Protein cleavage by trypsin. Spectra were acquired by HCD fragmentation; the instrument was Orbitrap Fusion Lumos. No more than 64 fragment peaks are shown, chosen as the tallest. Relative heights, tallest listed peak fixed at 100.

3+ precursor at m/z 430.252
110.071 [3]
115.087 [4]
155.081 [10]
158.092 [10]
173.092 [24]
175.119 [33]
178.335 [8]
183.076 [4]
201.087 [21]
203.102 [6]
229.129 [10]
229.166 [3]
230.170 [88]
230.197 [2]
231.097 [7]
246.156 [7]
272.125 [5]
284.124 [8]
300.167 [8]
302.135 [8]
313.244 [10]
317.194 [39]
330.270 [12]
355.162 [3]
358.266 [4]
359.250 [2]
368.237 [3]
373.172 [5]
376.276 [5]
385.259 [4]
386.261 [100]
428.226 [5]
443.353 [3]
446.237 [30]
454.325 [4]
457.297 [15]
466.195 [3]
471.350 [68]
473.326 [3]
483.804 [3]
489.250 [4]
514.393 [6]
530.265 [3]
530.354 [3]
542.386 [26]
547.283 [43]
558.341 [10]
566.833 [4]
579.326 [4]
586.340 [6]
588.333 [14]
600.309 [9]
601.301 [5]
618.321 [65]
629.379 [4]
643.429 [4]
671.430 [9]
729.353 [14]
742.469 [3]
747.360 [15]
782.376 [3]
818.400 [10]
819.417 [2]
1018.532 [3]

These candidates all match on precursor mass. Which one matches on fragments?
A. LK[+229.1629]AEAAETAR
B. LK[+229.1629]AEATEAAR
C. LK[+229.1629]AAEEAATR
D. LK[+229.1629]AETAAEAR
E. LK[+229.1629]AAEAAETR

Answer: B (LK[+229.1629]AEATEAAR). For the b and y ions, the match counts are 11 for A, 13 for B, 8 for C, 10 for D and 8 for E.

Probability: 0.99
Assignments: 155.081 (int(AT-18)), 158.092 (y1-17), 173.092 (int(AT)), 175.119 (y1), 183.076 (int(AE-18)), 201.087 (int(AE)), 203.102 (int(TE-28)), 229.129 (y2-17), 230.170 (cleaved tag), 231.097 (int(TE)), 246.156 (y2), 272.125 (int(AEA)), 284.124 (int(EAT-18)), 300.167 (y3-17), 302.135 (int(EAT)), 317.194 (y3), 373.172 (int(AEAT)), 428.226 (y4-18), 443.353 (a2), 446.237 (y4), 454.325 (b2-17), 471.350 (b2), 514.393 (a3), 542.386 (b3), 547.283 (y5), 558.341 (int(K[+229.1629]AE)), 579.326 (y9-18^2), 588.333 (y9^2), 600.309 (y6-18), 618.321 (y6), 629.379 (int(K[+229.1629]AEA)), 643.429 (a4), 671.430 (b4), 729.353 (y7-18), 742.469 (b5), 747.360 (y7), 818.400 (y8)